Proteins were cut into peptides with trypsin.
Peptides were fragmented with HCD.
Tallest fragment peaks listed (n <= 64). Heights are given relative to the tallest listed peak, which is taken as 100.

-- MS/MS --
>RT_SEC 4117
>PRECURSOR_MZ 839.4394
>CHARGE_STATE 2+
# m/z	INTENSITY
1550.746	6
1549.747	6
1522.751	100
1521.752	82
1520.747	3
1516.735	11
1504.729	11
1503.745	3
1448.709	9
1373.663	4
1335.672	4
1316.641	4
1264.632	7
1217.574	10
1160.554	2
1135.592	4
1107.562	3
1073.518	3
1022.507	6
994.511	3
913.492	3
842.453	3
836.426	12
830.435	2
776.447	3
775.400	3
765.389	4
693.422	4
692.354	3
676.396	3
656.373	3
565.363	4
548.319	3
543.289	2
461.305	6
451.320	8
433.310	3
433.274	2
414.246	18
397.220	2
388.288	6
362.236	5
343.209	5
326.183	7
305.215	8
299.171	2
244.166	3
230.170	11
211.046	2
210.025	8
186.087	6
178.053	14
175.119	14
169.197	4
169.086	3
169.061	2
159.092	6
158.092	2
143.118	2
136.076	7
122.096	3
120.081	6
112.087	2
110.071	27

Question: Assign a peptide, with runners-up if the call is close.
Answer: (+304.21)-GVGSC(+57.02)AWLEAPAR
Certainty: near certain

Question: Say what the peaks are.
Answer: immonium R-NH3 at 112.087; y1-NH3 at 158.092; immonium W at 159.092; y1 at 175.119; intact tag at 305.215; y3-NH3 at 326.183; y3 at 343.209; b1 at 362.236; y4-NH3 at 397.220; y4 at 414.246; a2 at 433.310; b2 at 461.305; y5 at 543.289; y6 at 656.373; b5 at 765.389; prec-H2O++ at 830.435; b6 at 836.426; y7 at 842.453; y8 at 913.492; a7 at 994.511; b7 at 1022.507; y9 at 1073.518; b8 at 1135.592; y10 at 1160.554; y11 at 1217.574; b9 at 1264.632; y12 at 1316.641; b10 at 1335.672